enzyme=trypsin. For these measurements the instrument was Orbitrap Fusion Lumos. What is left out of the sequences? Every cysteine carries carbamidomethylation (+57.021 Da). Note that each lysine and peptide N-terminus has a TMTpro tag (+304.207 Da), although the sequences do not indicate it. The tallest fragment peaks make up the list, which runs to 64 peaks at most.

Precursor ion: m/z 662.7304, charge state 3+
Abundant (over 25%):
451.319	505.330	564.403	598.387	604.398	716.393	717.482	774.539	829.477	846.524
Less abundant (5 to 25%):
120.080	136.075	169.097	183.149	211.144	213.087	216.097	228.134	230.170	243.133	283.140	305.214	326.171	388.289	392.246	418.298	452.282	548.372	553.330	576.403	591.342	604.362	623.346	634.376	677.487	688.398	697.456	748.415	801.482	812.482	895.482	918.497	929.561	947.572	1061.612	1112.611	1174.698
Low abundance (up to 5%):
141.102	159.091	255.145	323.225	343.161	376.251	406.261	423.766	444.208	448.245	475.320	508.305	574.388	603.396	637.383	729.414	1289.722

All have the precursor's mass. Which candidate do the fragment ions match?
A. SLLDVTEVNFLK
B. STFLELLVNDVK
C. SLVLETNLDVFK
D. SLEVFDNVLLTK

C
Matched fragment ions of the b and y series: 4 for A, 2 for B, 13 for C and 4 for D.

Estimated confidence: 0.99
Annotation:
| m/z | ion |
|---|---|
| 451.319 | y_1 |
| 598.387 | y_2 |
| 697.456 | y_3 |
| 812.482 | y_4 |
| 392.246 | b_1 |
| 505.330 | b_2 |
| 604.398 | b_3 |
| 717.482 | b_4 |
| 846.524 | b_5 |
| 947.572 | b_6 |
| 1061.612 | b_7 |
| 1174.698 | b_8 |
| 1289.722 | b_9 |
| 929.561 | b_6-H2O |
| 576.403 | a_3 |
| 216.097 | internal TN |
| 228.134 | internal NL |
| 243.133 | internal LE |
| 343.161 | internal NLD |
| 444.208 | internal TNLD |
| 120.080 | imm. F |
| 305.214 | intact tag |
Probable co-eluting peptide: FTYLPANVPIIK (3+, m/z 662.08): b_2 553.330, y_2 564.403, y_3 677.487, b_3 716.393, y_4 774.539, b_4 829.477